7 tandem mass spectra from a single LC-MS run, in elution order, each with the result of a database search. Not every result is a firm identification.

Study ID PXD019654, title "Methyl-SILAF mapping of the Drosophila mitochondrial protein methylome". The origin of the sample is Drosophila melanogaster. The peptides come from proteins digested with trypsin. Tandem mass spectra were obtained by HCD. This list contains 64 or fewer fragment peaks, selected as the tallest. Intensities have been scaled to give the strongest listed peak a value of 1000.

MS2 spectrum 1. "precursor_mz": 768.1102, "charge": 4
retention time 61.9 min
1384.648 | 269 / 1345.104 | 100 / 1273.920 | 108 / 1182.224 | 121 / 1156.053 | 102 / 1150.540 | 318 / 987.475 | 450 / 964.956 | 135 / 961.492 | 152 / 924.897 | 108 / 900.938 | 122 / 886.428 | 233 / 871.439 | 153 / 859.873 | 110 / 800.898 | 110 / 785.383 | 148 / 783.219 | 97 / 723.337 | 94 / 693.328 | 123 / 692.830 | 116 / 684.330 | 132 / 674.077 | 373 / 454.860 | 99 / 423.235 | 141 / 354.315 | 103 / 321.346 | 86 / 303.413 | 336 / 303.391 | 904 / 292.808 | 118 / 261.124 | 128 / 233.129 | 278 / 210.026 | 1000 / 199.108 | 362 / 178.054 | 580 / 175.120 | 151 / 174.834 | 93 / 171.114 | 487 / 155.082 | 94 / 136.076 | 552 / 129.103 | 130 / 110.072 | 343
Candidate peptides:
* TPYSDGHAATHEEASKPHYTTTTSSFSR selected as M+3, 90%
Ions assigned:
1384.648 | 269 "y(12)" / 1345.104 | 100 "?" / 1273.920 | 108 "?" / 1182.224 | 121 "?" / 1156.053 | 102 "?" / 1150.540 | 318 "y(10)" / 987.475 | 450 "y(9)" / 964.956 | 135 "y(17)^2" / 961.492 | 152 "?" / 924.897 | 108 "?" / 900.938 | 122 "?" / 886.428 | 233 "y(8)" / 871.439 | 153 "?" / 859.873 | 110 "?" / 800.898 | 110 "?" / 785.383 | 148 "y(7)" / 783.219 | 97 "?" / 723.337 | 94 "?" / 693.328 | 123 "y(12)^2+i" / 692.830 | 116 "y(12)^2" / 684.330 | 132 "y(6)" / 674.077 | 373 "?" / 454.860 | 99 "?" / 423.235 | 141 "?" / 354.315 | 103 "?" / 321.346 | 86 "?" / 303.413 | 336 "?" / 303.391 | 904 "?" / 292.808 | 118 "?" / 261.124 | 128 "?" / 233.129 | 278 "?" / 210.026 | 1000 "?" / 199.108 | 362 "b(2)" / 178.054 | 580 "?" / 175.120 | 151 "y(1)" / 174.834 | 93 "?" / 171.114 | 487 "a(2)" / 155.082 | 94 "?" / 136.076 | 552 "imm. Y" / 129.103 | 130 "?" / 110.072 | 343 "imm. H"

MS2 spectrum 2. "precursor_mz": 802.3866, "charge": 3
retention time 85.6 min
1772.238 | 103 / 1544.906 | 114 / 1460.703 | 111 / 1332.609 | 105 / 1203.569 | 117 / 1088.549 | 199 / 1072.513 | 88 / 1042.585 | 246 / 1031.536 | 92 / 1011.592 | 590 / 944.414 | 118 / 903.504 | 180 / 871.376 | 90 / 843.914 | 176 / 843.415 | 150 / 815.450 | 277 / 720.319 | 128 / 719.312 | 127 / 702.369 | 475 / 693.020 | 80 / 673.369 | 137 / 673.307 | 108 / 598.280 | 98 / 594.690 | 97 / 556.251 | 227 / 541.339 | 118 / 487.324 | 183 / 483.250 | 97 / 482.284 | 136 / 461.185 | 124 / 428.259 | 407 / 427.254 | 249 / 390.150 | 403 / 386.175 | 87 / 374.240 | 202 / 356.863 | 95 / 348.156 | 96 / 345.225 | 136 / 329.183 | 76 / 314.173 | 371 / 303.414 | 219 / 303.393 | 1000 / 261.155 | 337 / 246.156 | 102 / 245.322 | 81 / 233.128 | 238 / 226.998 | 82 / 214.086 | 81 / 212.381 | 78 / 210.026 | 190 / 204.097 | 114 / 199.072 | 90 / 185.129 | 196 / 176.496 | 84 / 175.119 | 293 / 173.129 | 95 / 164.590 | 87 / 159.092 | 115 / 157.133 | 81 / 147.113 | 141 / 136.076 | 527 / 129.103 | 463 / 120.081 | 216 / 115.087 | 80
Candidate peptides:
* YPSGWQPQKEDGSELGYHVAR selected as M+1, 99%
Ions assigned:
1772.238 | 103 "?" / 1544.906 | 114 "?" / 1460.703 | 111 "y(13)" / 1332.609 | 105 "y(12)" / 1203.569 | 117 "y(11)" / 1088.549 | 199 "y(10)" / 1072.513 | 88 "b(9)" / 1042.585 | 246 "?" / 1031.536 | 92 "y(9)" / 1011.592 | 590 "?" / 944.414 | 118 "b(8)" / 903.504 | 180 "?" / 871.376 | 90 "?" / 843.914 | 176 "y(15)^2+i" / 843.415 | 150 "y(15)^2" / 815.450 | 277 "y(7)" / 720.319 | 128 "b(6)+i" / 719.312 | 127 "b(6)" / 702.369 | 475 "y(6)" / 693.020 | 80 "?" / 673.369 | 137 "?" / 673.307 | 108 "?" / 598.280 | 98 "PQKED internal" / 594.690 | 97 "?" / 556.251 | 227 "PSGWQ internal" / 541.339 | 118 "?" / 487.324 | 183 "?" / 483.250 | 97 "?" / 482.284 | 136 "y(4)" / 461.185 | 124 "?" / 428.259 | 407 "?" / 427.254 | 249 "?" / 390.150 | 403 "?" / 386.175 | 87 "?" / 374.240 | 202 "?" / 356.863 | 95 "?" / 348.156 | 96 "b(3)" / 345.225 | 136 "y(3)" / 329.183 | 76 "?" / 314.173 | 371 "?" / 303.414 | 219 "?" / 303.393 | 1000 "?" / 261.155 | 337 "?" / 246.156 | 102 "y(2)" / 245.322 | 81 "?" / 233.128 | 238 "a(2)" / 226.998 | 82 "?" / 214.086 | 81 "?" / 212.381 | 78 "?" / 210.026 | 190 "?" / 204.097 | 114 "?" / 199.072 | 90 "?" / 185.129 | 196 "?" / 176.496 | 84 "?" / 175.119 | 293 "y(1)" / 173.129 | 95 "?" / 164.590 | 87 "?" / 159.092 | 115 "imm. W" / 157.133 | 81 "?" / 147.113 | 141 "?" / 136.076 | 527 "imm. Y" / 129.103 | 463 "?" / 120.081 | 216 "?" / 115.087 | 80 "?"

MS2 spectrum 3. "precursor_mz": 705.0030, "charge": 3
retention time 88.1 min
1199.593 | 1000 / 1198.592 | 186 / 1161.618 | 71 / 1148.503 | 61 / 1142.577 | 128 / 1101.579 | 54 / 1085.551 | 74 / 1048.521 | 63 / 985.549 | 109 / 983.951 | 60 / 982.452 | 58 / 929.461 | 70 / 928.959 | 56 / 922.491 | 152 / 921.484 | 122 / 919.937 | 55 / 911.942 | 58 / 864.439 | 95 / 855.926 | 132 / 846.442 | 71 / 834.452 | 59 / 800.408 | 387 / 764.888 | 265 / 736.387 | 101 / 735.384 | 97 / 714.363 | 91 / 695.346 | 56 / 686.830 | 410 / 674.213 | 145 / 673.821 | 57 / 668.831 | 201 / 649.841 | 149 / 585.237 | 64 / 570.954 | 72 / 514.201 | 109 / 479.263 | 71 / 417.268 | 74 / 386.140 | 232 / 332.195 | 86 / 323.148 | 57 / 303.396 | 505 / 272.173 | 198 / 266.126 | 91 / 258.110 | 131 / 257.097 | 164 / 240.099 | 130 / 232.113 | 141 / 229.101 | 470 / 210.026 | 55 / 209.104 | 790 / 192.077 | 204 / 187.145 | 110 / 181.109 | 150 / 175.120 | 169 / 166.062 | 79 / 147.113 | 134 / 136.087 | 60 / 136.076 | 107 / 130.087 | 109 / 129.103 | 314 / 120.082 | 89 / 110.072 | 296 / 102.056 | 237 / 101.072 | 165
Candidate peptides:
* C[Pyro-carbamidomethyl]IEQATEHANNRVQFGQK, 75%
Ions assigned:
1199.593 | 1000 "?" / 1198.592 | 186 "?" / 1161.618 | 71 "y(10)" / 1148.503 | 61 "?" / 1142.577 | 128 "?" / 1101.579 | 54 "?" / 1085.551 | 74 "?" / 1048.521 | 63 "?" / 985.549 | 109 "?" / 983.951 | 60 "b(17)^2" / 982.452 | 58 "?" / 929.461 | 70 "y(16)^2+i" / 928.959 | 56 "y(16)^2" / 922.491 | 152 "?" / 921.484 | 122 "?" / 919.937 | 55 "?" / 911.942 | 58 "?" / 864.439 | 95 "y(15)^2" / 855.926 | 132 "y(15)-17^2" / 846.442 | 71 "?" / 834.452 | 59 "?" / 800.408 | 387 "y(14)^2" / 764.888 | 265 "y(13)^2" / 736.387 | 101 "?" / 735.384 | 97 "?" / 714.363 | 91 "y(12)^2" / 695.346 | 56 "?" / 686.830 | 410 "?" / 674.213 | 145 "?" / 673.821 | 57 "?" / 668.831 | 201 "?" / 649.841 | 149 "y(11)^2" / 585.237 | 64 "b(5)" / 570.954 | 72 "?" / 514.201 | 109 "b(4)" / 479.263 | 71 "y(4)" / 417.268 | 74 "?" / 386.140 | 232 "b(3)" / 332.195 | 86 "y(3)" / 323.148 | 57 "HAN internal" / 303.396 | 505 "?" / 272.173 | 198 "?" / 266.126 | 91 "?" / 258.110 | 131 "?" / 257.097 | 164 "b(2)" / 240.099 | 130 "?" / 232.113 | 141 "?" / 229.101 | 470 "a(2)" / 210.026 | 55 "?" / 209.104 | 790 "?" / 192.077 | 204 "?" / 187.145 | 110 "?" / 181.109 | 150 "?" / 175.120 | 169 "?" / 166.062 | 79 "?" / 147.113 | 134 "y(1)" / 136.087 | 60 "?" / 136.076 | 107 "?" / 130.087 | 109 "y(1)-17" / 129.103 | 314 "y(1)-18" / 120.082 | 89 "imm. F" / 110.072 | 296 "imm. H" / 102.056 | 237 "imm. E" / 101.072 | 165 "imm. Q"

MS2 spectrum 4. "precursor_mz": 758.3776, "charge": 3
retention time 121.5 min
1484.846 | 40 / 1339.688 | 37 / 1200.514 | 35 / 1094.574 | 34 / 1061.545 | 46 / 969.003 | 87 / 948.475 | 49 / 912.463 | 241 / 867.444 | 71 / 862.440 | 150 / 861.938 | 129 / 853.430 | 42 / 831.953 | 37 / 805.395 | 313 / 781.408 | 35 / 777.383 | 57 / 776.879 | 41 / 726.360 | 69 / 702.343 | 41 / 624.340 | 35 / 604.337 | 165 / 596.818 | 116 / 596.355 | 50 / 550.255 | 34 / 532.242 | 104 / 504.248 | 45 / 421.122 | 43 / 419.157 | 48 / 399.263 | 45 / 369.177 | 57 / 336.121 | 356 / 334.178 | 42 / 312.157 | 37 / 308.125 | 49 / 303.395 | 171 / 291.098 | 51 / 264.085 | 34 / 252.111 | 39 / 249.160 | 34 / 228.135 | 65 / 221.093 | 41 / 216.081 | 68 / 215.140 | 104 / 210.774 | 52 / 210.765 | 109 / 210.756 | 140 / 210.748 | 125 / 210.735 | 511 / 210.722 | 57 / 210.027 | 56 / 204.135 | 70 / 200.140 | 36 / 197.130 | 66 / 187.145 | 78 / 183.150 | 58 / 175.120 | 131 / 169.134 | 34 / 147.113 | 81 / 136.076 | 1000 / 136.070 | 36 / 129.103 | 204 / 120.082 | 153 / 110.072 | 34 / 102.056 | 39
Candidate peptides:
* DGYLTLGTGSDVQFVDLC[Carbamidomethyl]RR selected as M+1, 90%
Ions assigned:
1484.846 | 40 "?" / 1339.688 | 37 "?" / 1200.514 | 35 "?" / 1094.574 | 34 "?" / 1061.545 | 46 "?" / 969.003 | 87 "y(17)^2" / 948.475 | 49 "y(7)-17" / 912.463 | 241 "y(16)^2" / 867.444 | 71 "?" / 862.440 | 150 "y(15)^2+i" / 861.938 | 129 "y(15)^2" / 853.430 | 42 "y(15)-17^2" / 831.953 | 37 "?" / 805.395 | 313 "y(14)^2" / 781.408 | 35 "?" / 777.383 | 57 "y(13)^2+i" / 776.879 | 41 "y(13)^2" / 726.360 | 69 "y(12)^2" / 702.343 | 41 "b(7)-18" / 624.340 | 35 "?" / 604.337 | 165 "y(4)" / 596.818 | 116 "y(9)^2" / 596.355 | 50 "?" / 550.255 | 34 "b(5)" / 532.242 | 104 "b(5)-18" / 504.248 | 45 "?" / 421.122 | 43 "?" / 419.157 | 48 "?" / 399.263 | 45 "?" / 369.177 | 57 "?" / 336.121 | 356 "b(3)" / 334.178 | 42 "GYL internal" / 312.157 | 37 "?" / 308.125 | 49 "a(3)" / 303.395 | 171 "?" / 291.098 | 51 "?" / 264.085 | 34 "?" / 252.111 | 39 "?" / 249.160 | 34 "?" / 228.135 | 65 "VQ internal" / 221.093 | 41 "GY internal" / 216.081 | 68 "?" / 215.140 | 104 "LT internal" / 210.774 | 52 "?" / 210.765 | 109 "?" / 210.756 | 140 "?" / 210.748 | 125 "?" / 210.735 | 511 "?" / 210.722 | 57 "?" / 210.027 | 56 "?" / 204.135 | 70 "?" / 200.140 | 36 "VQ-28 internal" / 197.130 | 66 "LT-18 internal" / 187.145 | 78 "LT-28 internal" / 183.150 | 58 "?" / 175.120 | 131 "y(1)" / 169.134 | 34 "?" / 147.113 | 81 "?" / 136.076 | 1000 "imm. Y" / 136.070 | 36 "?" / 129.103 | 204 "?" / 120.082 | 153 "imm. F" / 110.072 | 34 "?" / 102.056 | 39 "?"

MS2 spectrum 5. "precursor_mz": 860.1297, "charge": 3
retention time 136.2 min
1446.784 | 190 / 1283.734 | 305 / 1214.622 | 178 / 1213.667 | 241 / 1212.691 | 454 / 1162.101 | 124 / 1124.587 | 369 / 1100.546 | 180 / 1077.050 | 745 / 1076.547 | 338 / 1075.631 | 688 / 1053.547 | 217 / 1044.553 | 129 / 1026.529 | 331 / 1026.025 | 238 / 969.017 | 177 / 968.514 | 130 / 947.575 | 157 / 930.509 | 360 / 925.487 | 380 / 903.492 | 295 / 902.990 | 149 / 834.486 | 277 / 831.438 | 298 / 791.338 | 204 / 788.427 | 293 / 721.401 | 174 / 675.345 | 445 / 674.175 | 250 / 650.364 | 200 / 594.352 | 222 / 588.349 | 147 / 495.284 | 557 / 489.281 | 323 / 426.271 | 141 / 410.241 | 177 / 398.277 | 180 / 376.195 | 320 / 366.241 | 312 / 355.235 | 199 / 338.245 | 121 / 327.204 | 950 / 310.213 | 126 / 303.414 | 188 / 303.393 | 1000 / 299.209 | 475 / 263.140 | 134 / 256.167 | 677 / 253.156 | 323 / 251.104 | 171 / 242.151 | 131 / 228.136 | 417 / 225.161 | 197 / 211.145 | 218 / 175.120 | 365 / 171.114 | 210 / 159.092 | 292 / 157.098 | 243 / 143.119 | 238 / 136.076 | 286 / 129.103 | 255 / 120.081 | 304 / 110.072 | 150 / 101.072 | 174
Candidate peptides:
* VGVAVTDMSTGLYAHGAILAALYQR selected as M+1, 99%
Ions assigned:
1446.784 | 190 "y(13)" / 1283.734 | 305 "y(12)" / 1214.622 | 178 "?" / 1213.667 | 241 "?" / 1212.691 | 454 "y(11)" / 1162.101 | 124 "?" / 1124.587 | 369 "?" / 1100.546 | 180 "?" / 1077.050 | 745 "y(20)^2+i" / 1076.547 | 338 "y(20)^2" / 1075.631 | 688 "y(10)" / 1053.547 | 217 "?" / 1044.553 | 129 "?" / 1026.529 | 331 "y(19)^2+i" / 1026.025 | 238 "y(19)^2" / 969.017 | 177 "y(18)^2+i" / 968.514 | 130 "y(18)^2" / 947.575 | 157 "y(8)" / 930.509 | 360 "?" / 925.487 | 380 "?" / 903.492 | 295 "y(17)^2+i" / 902.990 | 149 "y(17)^2" / 834.486 | 277 "y(7)" / 831.438 | 298 "?" / 791.338 | 204 "?" / 788.427 | 293 "?" / 721.401 | 174 "y(6)" / 675.345 | 445 "?" / 674.175 | 250 "?" / 650.364 | 200 "y(5)" / 594.352 | 222 "?" / 588.349 | 147 "?" / 495.284 | 557 "?" / 489.281 | 323 "?" / 426.271 | 141 "b(5)" / 410.241 | 177 "?" / 398.277 | 180 "a(5)" / 376.195 | 320 "?" / 366.241 | 312 "?" / 355.235 | 199 "GAIL internal" / 338.245 | 121 "?" / 327.204 | 950 "b(4)" / 310.213 | 126 "?" / 303.414 | 188 "?" / 303.393 | 1000 "?" / 299.209 | 475 "a(4)" / 263.140 | 134 "?" / 256.167 | 677 "b(3)" / 253.156 | 323 "?" / 251.104 | 171 "?" / 242.151 | 131 "GAI internal" / 228.136 | 417 "GVA internal" / 225.161 | 197 "?" / 211.145 | 218 "?" / 175.120 | 365 "y(1)" / 171.114 | 210 "?" / 159.092 | 292 "?" / 157.098 | 243 "b(2)" / 143.119 | 238 "?" / 136.076 | 286 "imm. Y" / 129.103 | 255 "a(2)" / 120.081 | 304 "?" / 110.072 | 150 "imm. H" / 101.072 | 174 "imm. Q"

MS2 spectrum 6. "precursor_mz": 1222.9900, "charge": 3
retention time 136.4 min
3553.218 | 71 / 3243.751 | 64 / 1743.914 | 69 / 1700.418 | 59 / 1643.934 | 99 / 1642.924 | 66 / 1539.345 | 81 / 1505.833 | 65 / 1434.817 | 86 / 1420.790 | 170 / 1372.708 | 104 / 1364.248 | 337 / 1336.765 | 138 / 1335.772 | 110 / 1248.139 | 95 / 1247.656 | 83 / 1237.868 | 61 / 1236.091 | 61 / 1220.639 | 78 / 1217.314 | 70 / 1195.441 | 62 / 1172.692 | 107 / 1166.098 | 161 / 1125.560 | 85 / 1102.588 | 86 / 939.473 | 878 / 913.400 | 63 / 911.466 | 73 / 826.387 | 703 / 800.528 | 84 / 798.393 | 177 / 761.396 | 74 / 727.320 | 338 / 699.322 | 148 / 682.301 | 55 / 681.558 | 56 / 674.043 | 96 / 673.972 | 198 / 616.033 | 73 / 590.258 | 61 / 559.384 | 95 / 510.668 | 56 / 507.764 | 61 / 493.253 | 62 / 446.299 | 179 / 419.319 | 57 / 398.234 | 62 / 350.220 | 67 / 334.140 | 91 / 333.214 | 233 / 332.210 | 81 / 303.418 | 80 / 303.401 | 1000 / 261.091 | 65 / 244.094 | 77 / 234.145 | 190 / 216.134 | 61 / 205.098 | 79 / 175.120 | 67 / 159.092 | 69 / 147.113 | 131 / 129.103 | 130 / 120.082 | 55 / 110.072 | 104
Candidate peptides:
* GFEAGQHVIPLASGLGTWTTHAVYKEDQLLIVSK selected as M+1, 99%
Ions assigned:
3553.218 | 71 "?" / 3243.751 | 64 "y(30)-18" / 1743.914 | 69 "?" / 1700.418 | 59 "?" / 1643.934 | 99 "y(14)+i" / 1642.924 | 66 "y(14)" / 1539.345 | 81 "?" / 1505.833 | 65 "?" / 1434.817 | 86 "y(12)" / 1420.790 | 170 "y(26)^2" / 1372.708 | 104 "?" / 1364.248 | 337 "y(25)^2" / 1336.765 | 138 "?" / 1335.772 | 110 "?" / 1248.139 | 95 "?" / 1247.656 | 83 "?" / 1237.868 | 61 "?" / 1236.091 | 61 "?" / 1220.639 | 78 "b(12)" / 1217.314 | 70 "?" / 1195.441 | 62 "?" / 1172.692 | 107 "y(10)" / 1166.098 | 161 "b(23)^2" / 1125.560 | 85 "?" / 1102.588 | 86 "?" / 939.473 | 878 "b(9)" / 913.400 | 63 "?" / 911.466 | 73 "b(18)^2" / 826.387 | 703 "b(8)" / 800.528 | 84 "y(7)" / 798.393 | 177 "a(8)" / 761.396 | 74 "?" / 727.320 | 338 "b(7)" / 699.322 | 148 "a(7)" / 682.301 | 55 "?" / 681.558 | 56 "?" / 674.043 | 96 "?" / 673.972 | 198 "?" / 616.033 | 73 "?" / 590.258 | 61 "b(6)" / 559.384 | 95 "y(5)" / 510.668 | 56 "?" / 507.764 | 61 "?" / 493.253 | 62 "?" / 446.299 | 179 "y(4)" / 419.319 | 57 "?" / 398.234 | 62 "?" / 350.220 | 67 "HVI internal" / 334.140 | 91 "b(3)" / 333.214 | 233 "y(3)" / 332.210 | 81 "?" / 303.418 | 80 "?" / 303.401 | 1000 "?" / 261.091 | 65 "?" / 244.094 | 77 "DQ internal" / 234.145 | 190 "y(2)" / 216.134 | 61 "y(2)-18" / 205.098 | 79 "b(2)" / 175.120 | 67 "?" / 159.092 | 69 "imm. W" / 147.113 | 131 "y(1)" / 129.103 | 130 "y(1)-18" / 120.082 | 55 "imm. F" / 110.072 | 104 "imm. H"

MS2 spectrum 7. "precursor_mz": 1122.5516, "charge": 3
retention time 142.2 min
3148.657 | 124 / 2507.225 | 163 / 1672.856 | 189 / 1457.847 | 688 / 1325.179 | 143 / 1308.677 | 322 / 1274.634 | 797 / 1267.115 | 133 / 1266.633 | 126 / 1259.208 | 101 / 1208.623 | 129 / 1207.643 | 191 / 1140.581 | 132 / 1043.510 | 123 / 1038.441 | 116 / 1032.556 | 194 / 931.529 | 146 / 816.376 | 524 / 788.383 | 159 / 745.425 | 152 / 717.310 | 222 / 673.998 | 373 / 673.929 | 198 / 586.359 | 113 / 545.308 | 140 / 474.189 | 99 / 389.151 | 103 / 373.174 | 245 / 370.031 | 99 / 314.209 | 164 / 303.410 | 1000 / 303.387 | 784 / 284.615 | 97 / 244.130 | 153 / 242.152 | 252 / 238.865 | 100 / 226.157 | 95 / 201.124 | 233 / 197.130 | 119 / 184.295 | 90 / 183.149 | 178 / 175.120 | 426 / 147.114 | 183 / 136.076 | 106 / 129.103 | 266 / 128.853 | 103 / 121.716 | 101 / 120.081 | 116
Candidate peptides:
* DKESQEVPGDFMNTINHLTFESVATVALDR selected as M+2, 90%
Ions assigned:
3148.657 | 124 "?" / 2507.225 | 163 "?" / 1672.856 | 189 "?" / 1457.847 | 688 "?" / 1325.179 | 143 "?" / 1308.677 | 322 "y(12)" / 1274.634 | 797 "y(23)^2" / 1267.115 | 133 "?" / 1266.633 | 126 "?" / 1259.208 | 101 "?" / 1208.623 | 129 "?" / 1207.643 | 191 "y(11)" / 1140.581 | 132 "?" / 1043.510 | 123 "?" / 1038.441 | 116 "?" / 1032.556 | 194 "?" / 931.529 | 146 "y(9)" / 816.376 | 524 "b(7)" / 788.383 | 159 "a(7)" / 745.425 | 152 "y(7)" / 717.310 | 222 "b(6)" / 673.998 | 373 "?" / 673.929 | 198 "?" / 586.359 | 113 "?" / 545.308 | 140 "?" / 474.189 | 99 "ESQE internal" / 389.151 | 103 "?" / 373.174 | 245 "b(3)" / 370.031 | 99 "?" / 314.209 | 164 "?" / 303.410 | 1000 "?" / 303.387 | 784 "?" / 284.615 | 97 "?" / 244.130 | 153 "b(2)" / 242.152 | 252 "?" / 238.865 | 100 "?" / 226.157 | 95 "?" / 201.124 | 233 "?" / 197.130 | 119 "?" / 184.295 | 90 "?" / 183.149 | 178 "?" / 175.120 | 426 "y(1)" / 147.114 | 183 "?" / 136.076 | 106 "?" / 129.103 | 266 "?" / 128.853 | 103 "?" / 121.716 | 101 "?" / 120.081 | 116 "imm. F"